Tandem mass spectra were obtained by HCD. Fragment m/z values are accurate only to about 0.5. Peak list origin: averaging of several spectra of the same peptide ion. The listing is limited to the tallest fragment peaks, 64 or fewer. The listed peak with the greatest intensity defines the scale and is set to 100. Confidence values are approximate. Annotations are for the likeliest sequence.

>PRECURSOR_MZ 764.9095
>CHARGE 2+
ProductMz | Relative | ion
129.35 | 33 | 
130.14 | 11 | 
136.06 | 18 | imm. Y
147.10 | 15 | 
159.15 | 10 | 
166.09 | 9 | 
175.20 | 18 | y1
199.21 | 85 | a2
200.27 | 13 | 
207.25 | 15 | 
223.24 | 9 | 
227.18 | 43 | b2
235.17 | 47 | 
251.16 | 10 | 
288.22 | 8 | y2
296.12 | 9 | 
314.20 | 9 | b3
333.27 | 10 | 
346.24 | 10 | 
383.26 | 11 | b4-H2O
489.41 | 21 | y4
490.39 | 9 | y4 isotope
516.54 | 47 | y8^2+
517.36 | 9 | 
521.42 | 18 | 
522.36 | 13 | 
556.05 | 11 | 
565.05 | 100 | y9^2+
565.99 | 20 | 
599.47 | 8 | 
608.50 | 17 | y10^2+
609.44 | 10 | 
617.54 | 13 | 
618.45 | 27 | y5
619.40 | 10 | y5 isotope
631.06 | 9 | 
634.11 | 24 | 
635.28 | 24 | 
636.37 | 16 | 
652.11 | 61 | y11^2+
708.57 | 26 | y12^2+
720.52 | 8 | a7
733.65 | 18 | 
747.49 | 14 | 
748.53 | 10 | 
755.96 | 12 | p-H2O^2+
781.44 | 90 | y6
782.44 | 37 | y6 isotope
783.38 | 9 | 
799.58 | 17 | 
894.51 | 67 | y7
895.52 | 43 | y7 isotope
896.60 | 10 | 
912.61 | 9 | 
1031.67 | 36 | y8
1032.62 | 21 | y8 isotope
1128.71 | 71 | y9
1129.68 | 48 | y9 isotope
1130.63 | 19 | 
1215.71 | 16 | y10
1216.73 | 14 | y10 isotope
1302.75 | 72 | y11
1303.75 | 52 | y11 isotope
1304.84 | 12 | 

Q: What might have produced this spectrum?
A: IISSPHLYENSLR
Estimated confidence: 99%

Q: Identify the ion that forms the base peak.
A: The peak at m/z 565.05 comes from y9^2+, that is, the last 9 residues (PHLYENSLR), charge 2+.